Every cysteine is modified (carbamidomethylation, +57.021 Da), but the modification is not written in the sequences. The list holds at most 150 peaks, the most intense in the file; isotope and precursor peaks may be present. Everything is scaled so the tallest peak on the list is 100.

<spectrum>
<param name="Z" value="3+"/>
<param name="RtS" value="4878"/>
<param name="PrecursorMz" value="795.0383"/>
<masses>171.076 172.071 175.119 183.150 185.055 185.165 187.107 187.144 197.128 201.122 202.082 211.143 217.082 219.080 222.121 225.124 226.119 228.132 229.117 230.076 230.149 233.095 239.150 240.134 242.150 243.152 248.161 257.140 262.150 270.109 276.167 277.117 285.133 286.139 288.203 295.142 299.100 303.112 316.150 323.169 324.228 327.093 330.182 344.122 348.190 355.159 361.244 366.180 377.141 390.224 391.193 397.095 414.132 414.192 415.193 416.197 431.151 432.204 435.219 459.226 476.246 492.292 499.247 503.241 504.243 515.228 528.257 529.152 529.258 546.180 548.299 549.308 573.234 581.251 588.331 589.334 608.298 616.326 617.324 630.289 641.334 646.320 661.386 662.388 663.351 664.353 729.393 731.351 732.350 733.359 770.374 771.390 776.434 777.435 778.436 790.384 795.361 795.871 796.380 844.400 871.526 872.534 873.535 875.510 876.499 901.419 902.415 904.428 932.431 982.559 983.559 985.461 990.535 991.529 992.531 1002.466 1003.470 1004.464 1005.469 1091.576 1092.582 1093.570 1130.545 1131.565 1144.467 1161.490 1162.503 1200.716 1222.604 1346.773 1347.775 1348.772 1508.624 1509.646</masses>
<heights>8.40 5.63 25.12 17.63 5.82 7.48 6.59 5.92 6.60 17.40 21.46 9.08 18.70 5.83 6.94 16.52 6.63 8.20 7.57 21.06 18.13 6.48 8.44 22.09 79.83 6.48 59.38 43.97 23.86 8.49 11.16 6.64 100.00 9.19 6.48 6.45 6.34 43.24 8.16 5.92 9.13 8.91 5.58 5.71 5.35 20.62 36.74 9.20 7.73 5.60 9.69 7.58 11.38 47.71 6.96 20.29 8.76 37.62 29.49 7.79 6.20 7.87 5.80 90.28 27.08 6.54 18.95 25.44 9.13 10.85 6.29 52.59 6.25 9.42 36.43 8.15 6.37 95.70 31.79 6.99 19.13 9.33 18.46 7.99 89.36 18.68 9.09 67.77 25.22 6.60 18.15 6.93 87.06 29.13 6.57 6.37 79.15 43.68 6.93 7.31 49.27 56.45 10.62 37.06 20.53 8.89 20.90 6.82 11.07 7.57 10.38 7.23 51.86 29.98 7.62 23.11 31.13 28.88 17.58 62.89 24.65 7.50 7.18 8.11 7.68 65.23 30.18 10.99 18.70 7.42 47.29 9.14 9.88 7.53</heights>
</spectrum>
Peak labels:
| m/z | ion |
|---|---|
| 285.13 | b2 |
| 616.33 | b5 |
| 503.24 | b4 |
| 663.35 | y6 |
| 776.43 | y7 |
| 731.35 | b6 |
| 1161.49 | b10 |
| 1091.58 | y10 |
| 248.16 | y2 |
| 549.31 | y5 |
| 990.54 | y9 |
| 414.19 | b3-H2O |
| 257.14 | a2 |
| 303.11 | int(NGM) |
| 432.20 | b3 |
| 875.51 | y8 |
| 361.24 | y3 |
| 588.33 | a5 |
| 617.32 | b5 iso1 |
| 1162.50 | b10 iso1 |
| 991.53 | y9 iso1 |
| 777.44 | y7 iso1 |
| 504.24 | b4 iso1 |
| 732.35 | b6 iso1 |
| 1092.58 | y10 iso1 |
| 202.08 | int(SN) |
| 230.08 | int(ND) |
| 416.20 | int(INGM) |
| 217.08 | int(TD) |
| 1222.60 | y11 |
| 664.35 | y6 iso1 |
| 230.15 | y2-H2O |
| 201.12 | int(ID-CO) |
| 932.43 | b8 |
| 1508.62 | b13 |
| 581.25 | b10++ |
| 646.32 | y6-NH3 |
| 366.18 | b6++ |
| 286.14 | b2 iso1 |
| 431.15 | int(DSNN) |
| 228.13 | int(IN) |
| 316.15 | int(IDS) |
| 589.33 | a5 iso1 |
| 492.29 | y4 |
| 1144.47 | b10-NH3 |
| 992.53 | y9 iso2 |
| 229.12 | int(ID) |
| 415.19 | b3-H2O iso1 |
| 904.43 | a8 |
| 733.36 | b6 iso2 |
| 778.44 | y7 iso2 |
| 515.23 | b9-NH3++ |
| 233.10 | int(MT) |
| 323.17 | y6-H2O++ |
| 344.12 | int(NND) |
| 172.07 | int(NG) |
Suggested sequence: HFFAIDSNNDMTDVINGMITK
Confidence: 0.99
Alternative assignments: n/a
Calculated monoisotopic mass: 2382.0984 Da | Error: -2.2 ppm | Intensity explained: 58% | Cleavages seen: 16 of 20 | Protein: C3/C5 convertase (DPMN_149288, A0A9D4FB33) | Location: 431-451 | Organism: Dreissena polymorpha | Residues the ladder does not order: H1-F2, S7-N8, N9-D10, T20-K21

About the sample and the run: Taxon: Dreissena polymorpha. Proteins were subjected to digestion with trypsin. Tandem mass spectra were obtained on Q Exactive HF.